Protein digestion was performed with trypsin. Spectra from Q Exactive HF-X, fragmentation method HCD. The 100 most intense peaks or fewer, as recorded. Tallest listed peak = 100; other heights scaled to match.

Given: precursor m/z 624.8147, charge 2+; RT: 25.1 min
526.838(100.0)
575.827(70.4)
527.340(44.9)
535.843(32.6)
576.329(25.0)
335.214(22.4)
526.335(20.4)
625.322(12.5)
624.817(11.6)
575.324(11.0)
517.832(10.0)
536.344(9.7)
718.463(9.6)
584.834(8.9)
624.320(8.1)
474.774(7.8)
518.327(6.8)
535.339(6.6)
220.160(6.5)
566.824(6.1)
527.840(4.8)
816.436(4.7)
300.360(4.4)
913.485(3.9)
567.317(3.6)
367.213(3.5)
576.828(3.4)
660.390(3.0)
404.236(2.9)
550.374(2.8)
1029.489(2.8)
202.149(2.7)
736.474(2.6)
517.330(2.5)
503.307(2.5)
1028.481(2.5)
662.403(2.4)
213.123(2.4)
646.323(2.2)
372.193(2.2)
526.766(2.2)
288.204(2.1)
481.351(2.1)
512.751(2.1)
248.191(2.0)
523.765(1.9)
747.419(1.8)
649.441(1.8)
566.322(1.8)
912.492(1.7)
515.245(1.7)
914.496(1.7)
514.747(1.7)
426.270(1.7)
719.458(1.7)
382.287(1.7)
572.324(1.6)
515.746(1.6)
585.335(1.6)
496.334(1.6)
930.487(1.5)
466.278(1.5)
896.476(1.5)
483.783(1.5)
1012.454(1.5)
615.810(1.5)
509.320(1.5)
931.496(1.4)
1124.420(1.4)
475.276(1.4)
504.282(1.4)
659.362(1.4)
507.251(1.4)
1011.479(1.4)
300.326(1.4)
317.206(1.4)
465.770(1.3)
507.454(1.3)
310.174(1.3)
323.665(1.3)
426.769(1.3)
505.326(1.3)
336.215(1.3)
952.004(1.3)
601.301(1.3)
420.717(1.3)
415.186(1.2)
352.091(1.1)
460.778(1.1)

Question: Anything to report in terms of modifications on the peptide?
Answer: Yes. Mods: a SILAC label on K1, a heavy SILAC label on R3, phosphorylation on S5, phosphorylation on S7 and a heavy SILAC label on R10.

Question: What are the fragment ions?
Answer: 335.214 = y3 | 1029.489 = y8 | 515.245 = y8(2+) | 220.160 = b2 | 382.287 = b3 | 481.351 = b4 | 747.419 = b6 | 1011.479 = b8 | 317.206 = y3-18 | 404.236 = y4-98 | 503.307 = y5-98 | 1012.454 = y8-17 | 202.149 = b2-18 | 550.374 = b5-98 | 649.441 = b6-98 | 816.436 = b7-98 | 913.485 = b8-98 | 575.827 = p-98(2+) | 615.810 = p-18(2+) | 624.817 = p(2+) | 336.215 = y3 13C | 515.746 = y8(2+) 13C | 576.329 = p-98(2+) 13C | 576.828 = p-98(2+) 13C2 | 625.322 = p(2+) 13C | 914.496 = b8-98 13C

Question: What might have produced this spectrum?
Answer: K[+4.0251]SR[+6.0201]VS[+79.9663]VS[+79.9663]PGR[+6.0201] (98%)

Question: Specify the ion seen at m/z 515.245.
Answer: At m/z 515.245: y8(2+), corresponding to the last 8 residues (RVSVSPGR), charge 2+.